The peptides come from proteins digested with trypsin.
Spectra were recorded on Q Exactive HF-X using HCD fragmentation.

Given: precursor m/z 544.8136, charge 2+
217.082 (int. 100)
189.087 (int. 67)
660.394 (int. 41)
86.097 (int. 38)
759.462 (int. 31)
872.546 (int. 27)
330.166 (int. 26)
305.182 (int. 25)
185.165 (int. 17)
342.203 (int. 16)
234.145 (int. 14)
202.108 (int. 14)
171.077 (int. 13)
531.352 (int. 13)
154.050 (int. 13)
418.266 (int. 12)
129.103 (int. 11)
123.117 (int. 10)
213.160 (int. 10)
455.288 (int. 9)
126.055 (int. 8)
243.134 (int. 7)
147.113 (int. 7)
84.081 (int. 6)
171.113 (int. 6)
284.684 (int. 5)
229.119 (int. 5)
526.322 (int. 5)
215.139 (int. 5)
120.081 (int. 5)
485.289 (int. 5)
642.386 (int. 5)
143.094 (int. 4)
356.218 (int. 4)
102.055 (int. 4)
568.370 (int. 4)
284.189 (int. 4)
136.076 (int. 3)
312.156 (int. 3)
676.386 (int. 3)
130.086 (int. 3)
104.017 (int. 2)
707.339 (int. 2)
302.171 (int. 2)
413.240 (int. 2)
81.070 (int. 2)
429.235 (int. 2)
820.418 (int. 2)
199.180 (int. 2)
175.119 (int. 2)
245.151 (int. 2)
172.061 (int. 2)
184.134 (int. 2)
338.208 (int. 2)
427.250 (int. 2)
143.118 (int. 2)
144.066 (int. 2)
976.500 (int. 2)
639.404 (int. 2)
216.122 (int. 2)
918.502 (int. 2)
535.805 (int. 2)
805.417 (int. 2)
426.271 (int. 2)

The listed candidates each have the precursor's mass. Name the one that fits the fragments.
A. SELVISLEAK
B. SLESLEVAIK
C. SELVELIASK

SELVELIASK, labeled C.

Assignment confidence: 0.99
Fragment ions:
- y1, 147.113
- y2, 234.145
- y3, 305.182
- y4, 418.266
- y5, 531.352
- y6, 660.394
- y7, 759.462
- y8, 872.546
- b2, 217.082
- b3, 330.166
- b4, 429.235
- y1-H2O, 129.103
- y1-NH3, 130.086
- y6-H2O, 642.386
- b3-H2O, 312.156
- a2, 189.087
- a3, 302.171
- p-H2O++, 535.805
- internal LV-CO, 185.165
- internal LV, 213.160
- internal EL-CO, 215.139
- internal VE, 229.119
- internal EL, 243.134
- internal ELI-H2O, 338.208
- internal ELV, 342.203
- internal ELI, 356.218
- internal LVEL, 455.288
- imm K-NH3, 84.081
- imm L/I, 86.097
- imm E, 102.055